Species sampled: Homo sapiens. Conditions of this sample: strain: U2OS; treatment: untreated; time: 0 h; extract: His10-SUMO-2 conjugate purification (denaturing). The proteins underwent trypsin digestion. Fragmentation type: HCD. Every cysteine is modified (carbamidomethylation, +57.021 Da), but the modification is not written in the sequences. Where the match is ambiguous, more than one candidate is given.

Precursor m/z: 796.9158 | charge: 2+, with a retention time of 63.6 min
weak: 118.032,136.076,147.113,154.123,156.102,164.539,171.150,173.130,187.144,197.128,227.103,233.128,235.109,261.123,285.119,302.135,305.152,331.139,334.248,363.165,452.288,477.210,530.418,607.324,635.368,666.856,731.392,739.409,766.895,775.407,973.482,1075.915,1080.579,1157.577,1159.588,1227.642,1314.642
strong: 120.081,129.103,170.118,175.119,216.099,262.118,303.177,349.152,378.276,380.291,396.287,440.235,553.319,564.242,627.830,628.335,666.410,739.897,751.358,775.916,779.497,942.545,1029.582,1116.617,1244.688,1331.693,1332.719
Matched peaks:
120.081: immonium F
136.076: immonium Y
175.119: y1
216.099: internal-SQ
235.109: internal-FS
262.118: b2
303.177: y2
331.139: b3-H2O
349.152: b3
363.165: internal-FSQ
440.235: y3
477.210: b4
553.319: y4
564.242: b5
666.410: y5
731.392: y12-NH3++
739.897: y12++
779.497: y6
942.545: y7
1029.582: y8
1116.617: y9
1227.642: y10-NH3
1244.688: y10
1331.693: y11
Candidates:
* [Carbamyl]-AFSQSSYLIIHQR, 0.99
Explained intensity: 66%; Bonds covered: 12 of 12; Protein's organism: Homo sapiens; Measured neutral mass: 1591.817 Da; Stretches of unproven order: none